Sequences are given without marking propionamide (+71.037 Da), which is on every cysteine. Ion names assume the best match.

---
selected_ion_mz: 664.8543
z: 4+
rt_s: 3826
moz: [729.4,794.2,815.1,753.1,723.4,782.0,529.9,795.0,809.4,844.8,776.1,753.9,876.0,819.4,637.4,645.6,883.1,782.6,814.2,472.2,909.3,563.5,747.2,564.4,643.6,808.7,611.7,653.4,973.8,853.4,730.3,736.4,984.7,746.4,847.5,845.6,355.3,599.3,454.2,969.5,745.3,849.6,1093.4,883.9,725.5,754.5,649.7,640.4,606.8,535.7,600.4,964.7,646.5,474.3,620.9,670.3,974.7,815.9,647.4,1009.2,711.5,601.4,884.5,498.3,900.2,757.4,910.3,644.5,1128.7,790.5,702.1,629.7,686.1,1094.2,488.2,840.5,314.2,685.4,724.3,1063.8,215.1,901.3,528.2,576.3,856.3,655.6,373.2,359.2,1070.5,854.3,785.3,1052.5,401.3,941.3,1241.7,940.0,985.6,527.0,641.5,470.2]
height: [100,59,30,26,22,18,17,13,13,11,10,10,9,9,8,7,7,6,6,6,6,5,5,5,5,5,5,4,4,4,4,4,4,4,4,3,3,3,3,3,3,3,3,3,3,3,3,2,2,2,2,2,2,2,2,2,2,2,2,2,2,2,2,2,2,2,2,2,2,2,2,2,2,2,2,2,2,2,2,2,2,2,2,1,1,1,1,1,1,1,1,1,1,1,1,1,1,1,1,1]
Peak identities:
m/z 745.3: y_13++
m/z 794.2: y_14++ +P
m/z 529.9: y_14+++
m/z 844.8: y_15++ +T
m/z 909.3: y_16++ +E
m/z 729.4: y_20+++
m/z 753.1: y_21+++ +A
m/z 782.0: y_22+++ +S
m/z 815.1: y_23+++ +V
m/z 472.2: b_5+
m/z 969.5: b_10+
m/z 454.2: b_5-H2O+
Proposed sequence: VDVSAPAAEETPSLPIFHHIVLDAK
Posterior probability: 99%
Modified residues: none | Mass error: -1.0 ppm | Matched intensity: 49% | Cleavages seen: 8 of 24 | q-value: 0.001 | Observed mass: 2655.388 Da

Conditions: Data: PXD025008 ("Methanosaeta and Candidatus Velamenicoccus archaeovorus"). Conditions of this sample: run type: fraction series; organism: Methanosaeta and Candidatus Velamenicoccus archaeovorus (enrichment culture); material: cells; medium: methanogenic medium with limonene as carbon source; extract: 10 000 S pellet (10kS cells); fraction: gel slice 04. The protease here was trypsin. Instrument = LTQ Orbitrap Velos; fragmentation = CID. Fragments were measured at unit resolution, so match them within 0.5 m/z.